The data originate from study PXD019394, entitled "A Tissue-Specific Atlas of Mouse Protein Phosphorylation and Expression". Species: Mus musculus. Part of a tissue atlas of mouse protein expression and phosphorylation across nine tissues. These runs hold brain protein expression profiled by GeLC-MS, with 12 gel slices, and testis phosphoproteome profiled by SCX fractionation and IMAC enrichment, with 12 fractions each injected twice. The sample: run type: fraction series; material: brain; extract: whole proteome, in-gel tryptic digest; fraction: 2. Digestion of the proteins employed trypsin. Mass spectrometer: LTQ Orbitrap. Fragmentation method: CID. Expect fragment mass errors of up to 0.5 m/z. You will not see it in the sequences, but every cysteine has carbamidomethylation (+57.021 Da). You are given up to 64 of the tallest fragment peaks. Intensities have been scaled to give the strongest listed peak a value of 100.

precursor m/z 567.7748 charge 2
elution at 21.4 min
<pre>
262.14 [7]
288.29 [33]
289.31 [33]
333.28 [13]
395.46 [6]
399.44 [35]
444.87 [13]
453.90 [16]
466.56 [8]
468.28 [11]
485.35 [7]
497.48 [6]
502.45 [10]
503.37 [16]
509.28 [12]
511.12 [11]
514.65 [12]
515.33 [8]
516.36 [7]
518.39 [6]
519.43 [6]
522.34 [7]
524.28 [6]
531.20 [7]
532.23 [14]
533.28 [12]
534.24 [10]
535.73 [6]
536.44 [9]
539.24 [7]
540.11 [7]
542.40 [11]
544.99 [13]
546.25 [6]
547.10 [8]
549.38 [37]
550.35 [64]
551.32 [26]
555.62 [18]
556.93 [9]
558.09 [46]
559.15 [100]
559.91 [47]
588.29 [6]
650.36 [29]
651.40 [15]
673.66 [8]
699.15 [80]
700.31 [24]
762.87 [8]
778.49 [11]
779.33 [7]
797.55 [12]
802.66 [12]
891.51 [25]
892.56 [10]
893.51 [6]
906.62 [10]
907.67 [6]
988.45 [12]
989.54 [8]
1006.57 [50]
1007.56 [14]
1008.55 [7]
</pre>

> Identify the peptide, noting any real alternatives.
#1 KDLQGMEGEK (prob. 0.99)

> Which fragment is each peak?
333.28 is y3 | 468.28 is b4-NH3 | 485.35 is b4 | 524.28 is b5-H2O | 542.40 is b5 | 559.15 is p-H2O(2+) | 650.36 is y6 | 651.40 is y6+i | 778.49 is y7 | 779.33 is y7+i | 891.51 is y8 | 892.56 is y8+i | 988.45 is b9 | 989.54 is b9+i | 1006.57 is y9 | 1007.56 is y9+i

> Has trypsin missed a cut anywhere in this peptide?
1, on the C-terminal side of K1.